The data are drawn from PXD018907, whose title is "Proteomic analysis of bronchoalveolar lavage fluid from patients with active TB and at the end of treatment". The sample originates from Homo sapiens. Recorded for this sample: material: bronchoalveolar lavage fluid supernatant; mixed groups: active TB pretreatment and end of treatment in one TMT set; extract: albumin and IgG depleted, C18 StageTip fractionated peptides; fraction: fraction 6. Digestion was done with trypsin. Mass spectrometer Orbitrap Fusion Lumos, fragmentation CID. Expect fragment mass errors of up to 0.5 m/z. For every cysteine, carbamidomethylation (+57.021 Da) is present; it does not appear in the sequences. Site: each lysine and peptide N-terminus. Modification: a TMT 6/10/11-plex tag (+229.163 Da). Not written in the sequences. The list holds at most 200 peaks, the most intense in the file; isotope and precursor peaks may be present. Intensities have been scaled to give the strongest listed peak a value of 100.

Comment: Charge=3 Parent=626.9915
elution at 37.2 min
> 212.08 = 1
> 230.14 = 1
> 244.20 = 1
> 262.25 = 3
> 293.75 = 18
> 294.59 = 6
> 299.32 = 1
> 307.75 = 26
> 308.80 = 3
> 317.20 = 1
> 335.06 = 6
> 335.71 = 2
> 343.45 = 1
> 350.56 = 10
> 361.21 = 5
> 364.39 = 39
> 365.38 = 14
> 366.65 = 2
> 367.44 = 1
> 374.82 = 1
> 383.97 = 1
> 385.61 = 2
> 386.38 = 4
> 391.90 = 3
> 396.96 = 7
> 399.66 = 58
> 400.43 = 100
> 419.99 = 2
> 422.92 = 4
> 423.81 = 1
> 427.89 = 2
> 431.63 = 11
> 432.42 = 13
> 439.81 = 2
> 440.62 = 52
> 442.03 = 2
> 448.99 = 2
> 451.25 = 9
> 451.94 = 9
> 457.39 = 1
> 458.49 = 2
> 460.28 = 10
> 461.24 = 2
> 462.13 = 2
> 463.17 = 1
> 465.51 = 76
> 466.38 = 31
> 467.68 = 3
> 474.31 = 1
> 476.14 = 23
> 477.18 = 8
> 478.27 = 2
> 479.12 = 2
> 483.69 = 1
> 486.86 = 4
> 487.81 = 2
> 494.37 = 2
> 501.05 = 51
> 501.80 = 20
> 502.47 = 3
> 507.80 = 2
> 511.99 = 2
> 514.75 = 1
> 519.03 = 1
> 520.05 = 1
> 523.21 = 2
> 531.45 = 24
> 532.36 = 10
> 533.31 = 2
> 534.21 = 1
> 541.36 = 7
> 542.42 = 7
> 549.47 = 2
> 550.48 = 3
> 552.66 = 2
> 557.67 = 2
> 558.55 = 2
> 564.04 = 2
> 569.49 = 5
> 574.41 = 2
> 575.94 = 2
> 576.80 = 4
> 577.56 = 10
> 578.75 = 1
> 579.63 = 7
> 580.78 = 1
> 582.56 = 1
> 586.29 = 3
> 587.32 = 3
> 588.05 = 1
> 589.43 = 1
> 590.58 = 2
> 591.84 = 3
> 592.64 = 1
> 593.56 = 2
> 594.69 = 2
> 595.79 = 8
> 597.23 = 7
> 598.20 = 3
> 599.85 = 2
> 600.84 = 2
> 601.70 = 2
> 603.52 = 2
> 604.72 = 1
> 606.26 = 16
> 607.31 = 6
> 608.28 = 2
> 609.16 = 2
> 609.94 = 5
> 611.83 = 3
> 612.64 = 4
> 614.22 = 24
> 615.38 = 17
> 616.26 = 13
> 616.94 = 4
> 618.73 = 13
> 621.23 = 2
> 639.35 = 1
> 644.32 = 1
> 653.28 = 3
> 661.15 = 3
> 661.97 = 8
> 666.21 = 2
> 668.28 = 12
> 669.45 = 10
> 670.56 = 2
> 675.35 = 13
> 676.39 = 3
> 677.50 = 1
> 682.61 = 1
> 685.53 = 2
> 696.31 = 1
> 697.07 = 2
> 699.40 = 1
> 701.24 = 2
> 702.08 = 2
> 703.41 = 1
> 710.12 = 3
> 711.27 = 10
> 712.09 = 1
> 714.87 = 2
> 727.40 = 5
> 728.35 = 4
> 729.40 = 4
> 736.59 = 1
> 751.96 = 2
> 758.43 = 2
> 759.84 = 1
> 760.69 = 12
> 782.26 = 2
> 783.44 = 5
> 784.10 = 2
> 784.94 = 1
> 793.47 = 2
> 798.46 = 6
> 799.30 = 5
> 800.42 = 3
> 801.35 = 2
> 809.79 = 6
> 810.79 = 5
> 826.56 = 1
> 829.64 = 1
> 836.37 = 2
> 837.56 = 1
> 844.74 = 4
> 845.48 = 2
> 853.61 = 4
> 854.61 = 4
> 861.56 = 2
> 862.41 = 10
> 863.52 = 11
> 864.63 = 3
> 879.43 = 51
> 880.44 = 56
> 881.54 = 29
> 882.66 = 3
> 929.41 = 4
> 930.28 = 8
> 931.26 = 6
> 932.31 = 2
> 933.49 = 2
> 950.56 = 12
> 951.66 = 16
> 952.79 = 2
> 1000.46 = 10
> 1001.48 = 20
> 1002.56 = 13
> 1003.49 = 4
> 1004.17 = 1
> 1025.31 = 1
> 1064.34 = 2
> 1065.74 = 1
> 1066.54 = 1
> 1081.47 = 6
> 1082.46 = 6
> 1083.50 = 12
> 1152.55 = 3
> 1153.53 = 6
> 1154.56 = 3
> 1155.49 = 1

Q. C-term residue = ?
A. R, that is, arginine.

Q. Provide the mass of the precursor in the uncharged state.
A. M = (m/z − 1.00728) × 3 = 1877.953 Da.

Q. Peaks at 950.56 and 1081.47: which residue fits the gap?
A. Measured gap 130.91 versus residue mass 131.04: a match to methionine (M).

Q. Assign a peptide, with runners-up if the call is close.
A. SCHLAMAPNHAVVSR (confidence 99%)

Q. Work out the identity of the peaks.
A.
ion	m/z
y(2)	262.25
b(3)++	307.75
y(3)	361.21
b(4)++	364.39
b(5)++	399.66
y(8)++	440.62
y(4)	460.28
y(4) isotope	461.24
b(6)++	465.51
y(9)++	476.14
b(7)++	501.05
y(5)	531.45
y(5) isotope	532.36
a(3)	586.29
b(9)++	606.26
b(3)	614.22
y(6)	668.28
b(4)	727.40
b(5)	798.46
y(8)-NH3	862.41
y(8)	879.43
b(6)	929.41
y(9)	950.56
b(7)	1000.46
y(10)	1081.47
y(11)	1152.55